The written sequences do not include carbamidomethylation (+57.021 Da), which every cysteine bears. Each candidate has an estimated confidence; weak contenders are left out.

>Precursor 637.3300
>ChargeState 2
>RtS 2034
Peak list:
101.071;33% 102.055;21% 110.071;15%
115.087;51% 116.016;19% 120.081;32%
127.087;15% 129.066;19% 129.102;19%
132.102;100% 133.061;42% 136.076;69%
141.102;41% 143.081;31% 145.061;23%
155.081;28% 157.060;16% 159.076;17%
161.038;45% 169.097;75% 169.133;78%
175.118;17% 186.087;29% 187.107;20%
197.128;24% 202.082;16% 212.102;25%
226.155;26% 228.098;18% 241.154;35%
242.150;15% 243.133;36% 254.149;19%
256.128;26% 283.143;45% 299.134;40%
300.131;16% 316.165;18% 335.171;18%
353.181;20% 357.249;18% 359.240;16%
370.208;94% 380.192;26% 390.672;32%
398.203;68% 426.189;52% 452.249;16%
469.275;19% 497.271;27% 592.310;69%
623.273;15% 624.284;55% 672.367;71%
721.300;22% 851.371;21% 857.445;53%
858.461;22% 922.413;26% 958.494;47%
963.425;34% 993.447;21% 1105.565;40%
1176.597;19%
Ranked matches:
1. PAFTGQPTDALR: 99%
Formula: C56H88N16O18
Theoretical neutral mass: 1272.6463 Da
Precursor mass error: -0.6 ppm
Bond coverage: 7 of 11
Source protein: ESX-3 secretion system protein EccC3 (eccC3, P9WNA9)
Residues: 301-312
Observed mass: 1272.645 Da
Peak identities:
ion	m/z
b2	169.097
y6	672.367
y8	857.445
y9	958.494
a2	141.102
y10	1105.565
Imm-Q	101.071
Imm-F	120.081
y11	1176.597
b3	316.165
y1	175.118
y3	359.240

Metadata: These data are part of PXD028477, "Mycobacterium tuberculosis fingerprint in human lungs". The study's record names Homo sapiens and Mycobacterium tuberculosis H37Rv. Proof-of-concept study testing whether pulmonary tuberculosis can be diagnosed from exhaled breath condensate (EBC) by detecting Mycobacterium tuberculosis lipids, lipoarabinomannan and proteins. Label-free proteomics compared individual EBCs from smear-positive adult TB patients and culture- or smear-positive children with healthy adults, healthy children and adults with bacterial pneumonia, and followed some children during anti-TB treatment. Sample conditions: material: exhaled breath condensate; extract: total protein, trypsin digest. The digest was prepared with trypsin. Instrument: Q Exactive HF-X.